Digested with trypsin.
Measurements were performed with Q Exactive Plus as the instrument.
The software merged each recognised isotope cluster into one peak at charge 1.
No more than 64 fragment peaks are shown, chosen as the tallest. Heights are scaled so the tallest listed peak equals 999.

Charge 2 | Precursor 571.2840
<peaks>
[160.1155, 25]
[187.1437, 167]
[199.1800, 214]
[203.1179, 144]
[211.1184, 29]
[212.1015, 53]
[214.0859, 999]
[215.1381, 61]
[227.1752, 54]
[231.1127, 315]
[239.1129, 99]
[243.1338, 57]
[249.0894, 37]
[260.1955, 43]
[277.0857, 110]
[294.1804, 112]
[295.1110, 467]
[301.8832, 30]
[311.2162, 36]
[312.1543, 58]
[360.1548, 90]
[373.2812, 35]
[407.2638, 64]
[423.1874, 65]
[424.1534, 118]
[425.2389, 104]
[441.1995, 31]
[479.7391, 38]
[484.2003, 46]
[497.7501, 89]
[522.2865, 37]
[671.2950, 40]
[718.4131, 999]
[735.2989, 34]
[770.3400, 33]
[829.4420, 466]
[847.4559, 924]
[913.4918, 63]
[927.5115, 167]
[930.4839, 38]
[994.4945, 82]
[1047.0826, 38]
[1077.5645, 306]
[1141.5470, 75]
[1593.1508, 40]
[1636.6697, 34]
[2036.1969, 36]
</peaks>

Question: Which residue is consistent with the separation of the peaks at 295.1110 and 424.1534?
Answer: Taking the difference yields 129.0424, in agreement with glutamate (E), residue mass 129.0426.

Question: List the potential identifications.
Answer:
#1 FM(+15.99)EPVDLFK [99%]

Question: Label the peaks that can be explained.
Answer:
- 294.1804: y2
- 407.2638: y3
- 522.2865: y4
- 718.4131: y6
- 847.4559: y7
- 994.4945: y8
- 497.7501: y8 2+
- 295.1110: b2
- 424.1534: b3
- 735.2989: b6
- 829.4420: y7-H2O
- 231.1127: b2-CH4SO
- 360.1548: b3-CH4SO
- 249.0894: internal M(+15.99)E-CO
- 277.0857: internal M(+15.99)E
- 312.1543: internal PVD
- 425.2389: internal PVDL
- 441.1995: internal EPVD

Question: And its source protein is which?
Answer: adenosine deaminase (BKM63_14800, A0A1J7BSU7), residues 249 to 257; number of other genes with the same peptide: 1.

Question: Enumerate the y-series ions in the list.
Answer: y2, y3, y4, y6, y7 and y8.